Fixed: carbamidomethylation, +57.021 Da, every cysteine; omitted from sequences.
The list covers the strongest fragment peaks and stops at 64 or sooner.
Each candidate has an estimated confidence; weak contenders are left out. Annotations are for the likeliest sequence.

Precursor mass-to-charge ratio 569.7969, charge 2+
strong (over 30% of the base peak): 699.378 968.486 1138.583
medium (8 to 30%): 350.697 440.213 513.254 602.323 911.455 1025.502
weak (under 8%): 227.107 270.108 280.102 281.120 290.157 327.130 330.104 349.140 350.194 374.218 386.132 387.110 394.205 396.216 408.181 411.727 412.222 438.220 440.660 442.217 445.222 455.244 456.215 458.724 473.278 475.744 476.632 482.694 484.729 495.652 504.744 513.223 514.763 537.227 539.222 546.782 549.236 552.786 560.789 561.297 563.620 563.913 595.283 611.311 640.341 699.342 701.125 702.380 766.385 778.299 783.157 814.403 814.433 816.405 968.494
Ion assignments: y3 +QAR 374.218, y4 +V 473.278, y5 +E 602.323, y6 +P 699.378, y6^2+ 350.194, y7 +D 814.403, y8 +P 911.455, y9 +G 968.486, y10 +G 1025.502, y10^2+ 513.254, b5 440.213, y10-17^2+ 504.744, prec-18^2+ 560.789, prec 1138.583, int. GPD 270.108, int. GGPD 327.130
Sequence: LGGPDPEVQAR [confident]
PTMs: none | Chemical formula: C48H79N15O17 | Theoretical neutral mass: 1137.5778 Da | Precursor mass error: +1.2 ppm | Matched intensity: 69% | Cleavages seen: 8 of 10 | Protein match: Glutathione S-transferase (CCNA_00260, A0A0H3C456) | Location: 120-130 | Taxon: Caulobacter vibrioides

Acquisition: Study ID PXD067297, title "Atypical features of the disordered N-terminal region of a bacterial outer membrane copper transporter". Organism(s): Caulobacter vibrioides NA1000. The sample: strain: NA1000; medium: PYE. The proteins had been digested by trypsin. MS used: timsTOF Pro.